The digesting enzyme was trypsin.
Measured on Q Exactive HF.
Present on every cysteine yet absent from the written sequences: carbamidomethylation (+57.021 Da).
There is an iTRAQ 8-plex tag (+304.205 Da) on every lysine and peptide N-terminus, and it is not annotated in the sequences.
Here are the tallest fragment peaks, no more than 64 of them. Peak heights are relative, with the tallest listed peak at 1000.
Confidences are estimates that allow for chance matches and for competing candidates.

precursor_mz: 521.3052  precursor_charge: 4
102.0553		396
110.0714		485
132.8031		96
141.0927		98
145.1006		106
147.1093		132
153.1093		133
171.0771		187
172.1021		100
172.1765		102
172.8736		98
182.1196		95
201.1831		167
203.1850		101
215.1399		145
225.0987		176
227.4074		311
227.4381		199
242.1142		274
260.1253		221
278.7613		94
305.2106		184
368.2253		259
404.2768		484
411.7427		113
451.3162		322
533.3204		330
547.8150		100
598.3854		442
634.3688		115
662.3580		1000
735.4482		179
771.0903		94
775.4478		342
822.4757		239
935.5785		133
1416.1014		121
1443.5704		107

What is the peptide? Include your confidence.
VEELITSAISHFK
Probability correct: 99%

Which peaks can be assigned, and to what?
102.0553 (E immonium); 110.0714 (H immonium); 215.1399 (int(IT)); 225.0987 (int(SH)); 242.1142 (int(TSA-H2O)); 260.1253 (int(TSA)); 305.2106 (tag ion); 368.2253 (y3++); 404.2768 (b1); 411.7427 (y4++); 451.3162 (y1); 533.3204 (b2); 598.3854 (y2); 634.3688 (a3); 662.3580 (b3); 735.4482 (y3); 775.4478 (b4); 822.4757 (y4); 935.5785 (y5)

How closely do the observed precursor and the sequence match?
The calculated m/z comes out at 521.3068, for an error of -3.1 ppm.

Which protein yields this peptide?
Interferon induced protein with tetratricopeptide repeats 5 (A0A8C2R056), residues 316 to 328 (shared; other genes: 1).

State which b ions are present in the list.
b1, b2, b3 and b4.

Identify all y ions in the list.
y1, y2, y3, y4 and y5.